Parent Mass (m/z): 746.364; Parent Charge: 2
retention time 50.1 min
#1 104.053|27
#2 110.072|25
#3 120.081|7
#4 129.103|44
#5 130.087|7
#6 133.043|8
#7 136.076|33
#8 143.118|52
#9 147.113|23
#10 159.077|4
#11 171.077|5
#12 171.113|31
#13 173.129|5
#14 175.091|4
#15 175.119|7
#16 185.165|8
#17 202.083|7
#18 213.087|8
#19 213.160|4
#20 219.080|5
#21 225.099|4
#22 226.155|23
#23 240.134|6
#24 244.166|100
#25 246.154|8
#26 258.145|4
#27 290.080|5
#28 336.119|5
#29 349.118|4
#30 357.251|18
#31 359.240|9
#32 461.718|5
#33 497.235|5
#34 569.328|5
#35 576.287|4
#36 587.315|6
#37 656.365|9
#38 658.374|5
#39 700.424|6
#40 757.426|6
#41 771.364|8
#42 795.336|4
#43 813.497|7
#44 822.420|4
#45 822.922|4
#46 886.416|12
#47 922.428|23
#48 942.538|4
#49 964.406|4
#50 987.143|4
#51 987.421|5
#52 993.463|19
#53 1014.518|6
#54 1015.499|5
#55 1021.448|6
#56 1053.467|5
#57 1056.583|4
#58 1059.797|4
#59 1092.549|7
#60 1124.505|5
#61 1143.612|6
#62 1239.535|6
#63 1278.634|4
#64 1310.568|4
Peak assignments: 175.119: y1, 246.154: y2, 359.240: y3, 813.497: y7, 942.538: y8, 1056.583: y9, 1143.612: y10, 202.083: b3, 349.118: b4, 104.053: Imm-M
Putative peptide: SGGM[Oxidation]SNELNNIIAR [probable, 90%]
Matched intensity: 12%
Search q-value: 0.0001
Stretches of unproven order: S1-G3, L8-I11

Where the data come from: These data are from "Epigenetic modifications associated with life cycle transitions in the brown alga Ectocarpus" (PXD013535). The origin of the sample is Ectocarpus siliculosus. The sample: strain: Ec32; material: histones from isolated nuclei; extract: acid-extracted histones, SDS-PAGE gel band, protease digest. The digesting enzyme was trypsin. Spectra were recorded on Q Exactive HF-X using HCD fragmentation.